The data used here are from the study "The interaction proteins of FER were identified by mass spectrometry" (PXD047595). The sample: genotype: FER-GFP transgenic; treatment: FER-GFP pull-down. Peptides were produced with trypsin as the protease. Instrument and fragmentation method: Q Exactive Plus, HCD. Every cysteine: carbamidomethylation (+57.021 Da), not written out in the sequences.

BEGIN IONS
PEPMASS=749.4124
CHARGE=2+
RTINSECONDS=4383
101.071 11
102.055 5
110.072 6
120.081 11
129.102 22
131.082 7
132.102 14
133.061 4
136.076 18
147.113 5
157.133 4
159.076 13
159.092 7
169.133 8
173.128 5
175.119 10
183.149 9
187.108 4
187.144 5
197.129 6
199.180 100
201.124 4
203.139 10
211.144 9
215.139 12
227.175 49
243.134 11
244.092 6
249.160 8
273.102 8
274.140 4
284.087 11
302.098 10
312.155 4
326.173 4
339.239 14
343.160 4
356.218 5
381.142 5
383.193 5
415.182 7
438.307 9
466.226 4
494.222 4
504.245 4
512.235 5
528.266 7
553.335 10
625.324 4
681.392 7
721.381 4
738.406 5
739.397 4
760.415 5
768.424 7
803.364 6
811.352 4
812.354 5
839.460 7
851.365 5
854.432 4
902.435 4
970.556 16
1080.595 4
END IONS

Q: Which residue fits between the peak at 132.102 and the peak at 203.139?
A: For a gap of 71.037, the match is alanine (A), with residue mass 71.037.

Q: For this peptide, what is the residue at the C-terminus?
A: L/I (leucine or isoleucine).

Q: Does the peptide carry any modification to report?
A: Negative.

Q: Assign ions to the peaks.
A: {"101.07": "imm(Q)", "102.06": "imm(E)", "132.10": "y1", "199.18": "a2", "203.14": "y2", "227.18": "b2", "284.09": "int EGD-H2O", "302.10": "int EGD", "326.17": "int DPL", "339.24": "int PLK", "343.16": "int VDQ", "356.22": "b3", "383.19": "int GDPL", "415.18": "int LEGD", "438.31": "int PLKV", "528.27": "b5", "553.34": "int PLKVD", "625.32": "b6", "681.39": "int PLKVDQ", "738.41": "b7", "760.42": "y7", "970.56": "y9", "1080.60": "b10"}

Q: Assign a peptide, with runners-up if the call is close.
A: {"LLEGDPLKVDQSAL": 0.99}